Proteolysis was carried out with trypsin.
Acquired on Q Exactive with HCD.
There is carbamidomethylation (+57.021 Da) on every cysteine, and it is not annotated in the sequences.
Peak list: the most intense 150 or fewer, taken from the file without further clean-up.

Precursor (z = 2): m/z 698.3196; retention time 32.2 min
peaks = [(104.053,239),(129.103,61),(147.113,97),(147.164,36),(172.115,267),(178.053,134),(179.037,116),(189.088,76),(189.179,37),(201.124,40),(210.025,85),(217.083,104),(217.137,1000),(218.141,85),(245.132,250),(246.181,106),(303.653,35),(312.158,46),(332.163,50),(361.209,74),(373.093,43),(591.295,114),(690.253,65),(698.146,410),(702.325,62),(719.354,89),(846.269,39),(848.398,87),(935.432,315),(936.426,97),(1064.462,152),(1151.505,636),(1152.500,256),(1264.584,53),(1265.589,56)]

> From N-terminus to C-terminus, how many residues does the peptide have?
12 residues in total.

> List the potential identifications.
MLSESEQTEDVK, probability 99%

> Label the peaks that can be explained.
M immonium at 104.05, y1-H2O at 129.10, y1 at 147.11, int. SE-CO at 189.09, int. LS at 201.12, int. SE at 217.08, a2 at 217.14, a2 iso1 at 218.14, b2 at 245.13, y2 at 246.18, b3 at 332.16, y3 at 361.21, y5 at 591.30, y6-NH3 at 702.33, y6 at 719.35, y7 at 848.40, y8 at 935.43, y9 at 1064.46, y10 at 1151.51, y10 iso1 at 1152.50, y11 at 1264.58, y11 iso1 at 1265.59

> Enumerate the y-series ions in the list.
y1, y2, y3, y5, y6, y7, y8, y9, y10 and y11.

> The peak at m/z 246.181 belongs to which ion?
The ion at m/z 246.181 is y2, corresponding to the last 2 residues (VK), charge 1+.